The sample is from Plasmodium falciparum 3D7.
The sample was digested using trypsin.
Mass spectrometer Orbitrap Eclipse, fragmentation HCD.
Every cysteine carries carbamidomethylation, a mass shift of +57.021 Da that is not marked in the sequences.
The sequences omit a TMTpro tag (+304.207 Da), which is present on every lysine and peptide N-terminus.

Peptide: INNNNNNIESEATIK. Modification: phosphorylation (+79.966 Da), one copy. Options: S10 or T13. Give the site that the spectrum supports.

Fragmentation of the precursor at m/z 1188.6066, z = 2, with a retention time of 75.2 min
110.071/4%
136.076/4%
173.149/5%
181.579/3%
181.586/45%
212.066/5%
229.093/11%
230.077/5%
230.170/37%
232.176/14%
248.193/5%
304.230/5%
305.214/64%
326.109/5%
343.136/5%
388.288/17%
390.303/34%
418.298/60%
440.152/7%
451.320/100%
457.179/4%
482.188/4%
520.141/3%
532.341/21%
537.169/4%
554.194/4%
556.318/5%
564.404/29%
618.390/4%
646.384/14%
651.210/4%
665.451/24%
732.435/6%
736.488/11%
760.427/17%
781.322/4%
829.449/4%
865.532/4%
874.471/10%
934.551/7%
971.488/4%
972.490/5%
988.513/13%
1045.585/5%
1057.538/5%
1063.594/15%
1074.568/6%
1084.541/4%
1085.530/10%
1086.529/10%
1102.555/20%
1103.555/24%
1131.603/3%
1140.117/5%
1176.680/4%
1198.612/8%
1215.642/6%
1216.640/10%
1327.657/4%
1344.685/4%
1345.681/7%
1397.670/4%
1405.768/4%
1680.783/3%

The assignment to S10 agrees with y3 at 665.451, y4 at 736.488 and y5 at 865.532, while the assignment to T13 does not. The modification lies on S10, hence INNNNNNIES(+79.97)EATIK.

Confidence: almost certain, 99%
Fragment annotation: 451.320: y1, 305.214: tag ion, 418.298: b1, 390.303: a1, 564.404: y2, 665.451: y3, 1103.555: b7 M+1, 532.341: b2, 1102.555: b7, 760.427: b4, 1063.594: y7-H3PO4, 646.384: b3, 988.513: b6, 736.488: y4, 229.093: int NN, 1086.529: b7-NH3 M+1, 874.471: b5, 1085.530: b7-NH3, 1198.612: b8-NH3, 934.551: y6-H3PO4, 1345.681: b9 M+1, 1074.568: a7, 1215.642: b8, 732.435: a4, 343.136: int NNN, 972.490: b6-NH3 M+1, 971.488: b6-NH3, 1344.685: b9, 865.532: y5, 1176.680: y8-H3PO4, 1327.657: b9-NH3, 1084.541: b7-H2O, 457.179: int NNNN, 618.390: a3